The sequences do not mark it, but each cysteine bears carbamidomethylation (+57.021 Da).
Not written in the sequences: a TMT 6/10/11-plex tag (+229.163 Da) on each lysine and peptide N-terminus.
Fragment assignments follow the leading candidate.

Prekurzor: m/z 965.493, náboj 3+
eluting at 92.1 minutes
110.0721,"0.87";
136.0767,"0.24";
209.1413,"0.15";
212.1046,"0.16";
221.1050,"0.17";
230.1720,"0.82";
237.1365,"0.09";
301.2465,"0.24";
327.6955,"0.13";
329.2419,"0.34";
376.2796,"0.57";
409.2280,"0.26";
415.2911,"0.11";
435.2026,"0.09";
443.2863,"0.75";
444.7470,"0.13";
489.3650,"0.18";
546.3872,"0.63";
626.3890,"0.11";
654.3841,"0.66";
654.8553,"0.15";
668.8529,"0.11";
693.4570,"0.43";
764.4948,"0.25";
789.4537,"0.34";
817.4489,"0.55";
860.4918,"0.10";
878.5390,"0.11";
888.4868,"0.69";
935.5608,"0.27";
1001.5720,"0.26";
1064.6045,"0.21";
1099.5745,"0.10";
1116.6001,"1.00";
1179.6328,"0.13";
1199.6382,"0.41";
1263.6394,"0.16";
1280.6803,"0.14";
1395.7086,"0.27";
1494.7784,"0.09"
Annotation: imm(H) at 110.0721; imm(Y) at 136.0767; int. HV-CO at 209.1413; int. NP at 212.1046; tag ion at 230.1720; int. HV at 237.1365; a1 at 301.2465; b1 at 329.2419; y1 at 376.2796; a2 at 415.2911; b2 at 443.2863; y2 at 489.3650; y3 at 546.3872; a4 at 626.3890; b4 at 654.3841; y4 at 693.4570; y5 at 764.4948; a5 at 789.4537; b5 at 817.4489; a6 at 860.4918; y6 at 878.5390; b6 at 888.4868; y7 at 935.5608; b7 at 1001.5720; y8 at 1064.6045; b8-NH3 at 1099.5745; b8 at 1116.6001; y9 at 1179.6328; b9-CH4SO at 1199.6382; b9 at 1263.6394; y10 at 1280.6803; y11 at 1395.7086; y12 at 1494.7784
Interpretation: VNPNYALDM(+15.99)HVDTDEGNAFGLK
Confidence in the match: firm, 99%
Modifications: oxidation on M9
Molecular formula: C121[13C]8H198N30[15N]2O41S
Intensity explained: 92%
From protein: Phosphate propanoyltransferase (Dhaf_4034, B8FT28)
Neutral mass: 2893.457 Da
Order taken from the database: P3-N4

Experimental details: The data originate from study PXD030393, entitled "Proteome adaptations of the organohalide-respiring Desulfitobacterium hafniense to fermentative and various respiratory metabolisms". The sample material stems from Desulfitobacterium hafniense DCB-2. Proteolysis: trypsin. Peptides were fragmented with HCD and the spectra were recorded on Orbitrap Fusion Lumos.